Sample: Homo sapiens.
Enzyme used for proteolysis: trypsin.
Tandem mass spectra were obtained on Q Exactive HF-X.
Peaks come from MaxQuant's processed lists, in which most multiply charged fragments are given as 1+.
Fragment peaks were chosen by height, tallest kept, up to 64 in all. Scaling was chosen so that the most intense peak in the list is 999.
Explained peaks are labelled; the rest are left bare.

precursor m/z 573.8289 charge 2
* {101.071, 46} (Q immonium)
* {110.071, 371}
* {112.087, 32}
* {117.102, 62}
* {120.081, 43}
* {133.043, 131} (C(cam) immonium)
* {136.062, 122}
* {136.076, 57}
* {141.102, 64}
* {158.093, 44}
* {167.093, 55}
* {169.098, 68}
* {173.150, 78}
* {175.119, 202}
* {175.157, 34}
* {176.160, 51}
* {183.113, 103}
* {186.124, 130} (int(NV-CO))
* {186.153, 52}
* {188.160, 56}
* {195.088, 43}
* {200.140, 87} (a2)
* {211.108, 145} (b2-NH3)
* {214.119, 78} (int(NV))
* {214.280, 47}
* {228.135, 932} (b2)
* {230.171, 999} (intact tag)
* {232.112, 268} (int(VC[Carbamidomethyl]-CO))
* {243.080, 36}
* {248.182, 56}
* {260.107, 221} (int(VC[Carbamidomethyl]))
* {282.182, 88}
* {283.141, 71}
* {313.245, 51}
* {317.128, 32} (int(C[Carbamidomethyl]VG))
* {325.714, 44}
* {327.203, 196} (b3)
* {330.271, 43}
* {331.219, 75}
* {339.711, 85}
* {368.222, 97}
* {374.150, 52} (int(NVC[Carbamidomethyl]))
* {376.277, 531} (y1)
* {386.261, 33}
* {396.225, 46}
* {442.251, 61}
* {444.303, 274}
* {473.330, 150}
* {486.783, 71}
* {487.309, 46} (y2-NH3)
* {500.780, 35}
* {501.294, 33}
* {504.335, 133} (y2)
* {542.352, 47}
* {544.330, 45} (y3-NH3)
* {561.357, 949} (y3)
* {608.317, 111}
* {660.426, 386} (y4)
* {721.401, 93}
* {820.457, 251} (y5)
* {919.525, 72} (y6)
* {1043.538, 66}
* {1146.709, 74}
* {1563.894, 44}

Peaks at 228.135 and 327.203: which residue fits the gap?
The spacing comes out at 99.068. That corresponds to valine (V), residue mass 99.068.

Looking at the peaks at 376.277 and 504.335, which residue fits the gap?
The spacing of 128.058 matches glutamine (Q), whose residue mass is 128.059.

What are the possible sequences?
  INVC[Carbamidomethyl]VGQK[TMT6plex] [very strong]

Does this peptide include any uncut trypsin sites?
No, none.

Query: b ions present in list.
b2 and b3.

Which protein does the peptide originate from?
WD repeat-containing protein 37 (WDR37, Q9Y2I8), residues 414 to 421.